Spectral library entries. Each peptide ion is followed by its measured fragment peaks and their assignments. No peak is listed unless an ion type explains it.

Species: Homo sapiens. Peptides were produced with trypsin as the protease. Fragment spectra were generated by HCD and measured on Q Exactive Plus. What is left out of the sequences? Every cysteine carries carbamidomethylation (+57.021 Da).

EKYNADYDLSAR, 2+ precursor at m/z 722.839
<peaks>
    136.076|271 Y immonium
    175.119|277 y1
    183.113|70 internal-LS-H2O
    201.123|103 internal-LS
    240.134|999 b2-H2O
    258.145|179 b2
    278.113|95 internal-YN
    333.187|170 y3
    403.197|182 b3-H2O
    421.207|350 b3
    446.272|651 y4
    561.299|207 y5
    658.315|114 y11^2+
    713.833|89 parent-H2O^2+
    714.331|106 parent-NH3^2+
    839.389|605 y7
    910.425|576 y8
    1007.444|142 y9-NH3
    1024.467|777 y9
    1170.507|93 y10-NH3
    1187.531|954 y10
</peaks>
Reliability: 99%